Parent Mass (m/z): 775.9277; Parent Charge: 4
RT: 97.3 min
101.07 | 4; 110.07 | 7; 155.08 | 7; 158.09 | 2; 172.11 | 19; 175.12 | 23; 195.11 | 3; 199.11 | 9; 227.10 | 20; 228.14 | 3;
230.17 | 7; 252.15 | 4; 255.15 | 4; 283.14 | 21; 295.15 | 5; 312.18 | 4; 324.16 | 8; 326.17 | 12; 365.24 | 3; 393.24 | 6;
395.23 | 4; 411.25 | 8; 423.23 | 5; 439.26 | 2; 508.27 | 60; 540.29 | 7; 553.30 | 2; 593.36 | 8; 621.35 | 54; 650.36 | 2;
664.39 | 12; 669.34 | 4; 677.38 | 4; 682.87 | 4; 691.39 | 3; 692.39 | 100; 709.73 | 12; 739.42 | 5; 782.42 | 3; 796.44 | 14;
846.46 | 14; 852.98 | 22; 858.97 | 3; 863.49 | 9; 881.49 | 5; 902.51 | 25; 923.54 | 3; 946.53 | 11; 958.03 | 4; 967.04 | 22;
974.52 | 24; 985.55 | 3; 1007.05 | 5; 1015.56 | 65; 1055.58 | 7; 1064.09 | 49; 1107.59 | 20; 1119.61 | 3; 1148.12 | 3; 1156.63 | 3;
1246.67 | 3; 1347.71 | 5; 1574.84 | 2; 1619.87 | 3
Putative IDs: {"[+229.1629]-YDLAPGQPPEVLNITRPEVIEEVHR": 0.99}
Modifications: a TMT 6/10/11-plex tag on the N-terminus
Molecular formula: C136[13C]4H223N36[15N]O42
Mass error: +8.4 ppm
Matched intensity: 93%
Source protein: Homocysteine S-methyltransferase (Dhaf_0839, B8FX16)
Location: 22-46
Protein's organism: Desulfitobacterium hafniense
Observed mass: 3099.682 Da
Residues the ladder does not order: T15-R16, P17-E18
Fragment matches: imm. Q (101.07); imm. H (110.07); internal PG (155.08); y1-NH3+ (158.09); y1+ (175.12); internal PP (195.11); internal PE-CO (199.11); internal PE (227.10); internal LN (228.14); cleaved tag (230.17); internal PGQ (283.14); y2-NH3+ (295.15); y2+ (312.18); internal PPE (324.16); internal PEV (326.17); a1+ (365.24); b1+ (393.24); y3+ (411.25); internal PPEV (423.23); internal PEVL (439.26); b2+ (508.27); y4+ (540.29); internal PEVLN (553.30); a3+ (593.36); b3+ (621.35); internal PPEVLN (650.36); a4+ (664.39); y5+ (669.34); y17+++ (677.38); y11++ (682.87); b4+ (692.39); y18+++ (709.73); y12++ (739.42); y6+ (782.42); y13++ (796.44); b6+ (846.46); y14++ (852.98); y7+ (881.49); y15++ (902.51); a7+ (946.53); y16-H2O++ (958.03); y16++ (967.04); b7+ (974.52); y17-NH3++ (1007.05); y17++ (1015.56); y18-NH3++ (1055.58); y18++ (1064.09); y9+ (1107.59); y19-NH3++ (1119.61); y20-NH3++ (1148.12); y20++ (1156.63); y10-NH3+ (1246.67); y11-NH3+ (1347.71); y13-NH3+ (1574.84)

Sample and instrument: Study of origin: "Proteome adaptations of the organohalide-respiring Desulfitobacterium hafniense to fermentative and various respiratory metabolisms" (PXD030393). The sample analysed here came from Desulfitobacterium hafniense DCB-2. Conditions of this sample: strain: DCB-2; material: cells; extract: OFF-Gel peptide fraction; fraction: 02. The digest was prepared with trypsin. Fragmentation was carried out by HCD, with Orbitrap Fusion Lumos as the instrument.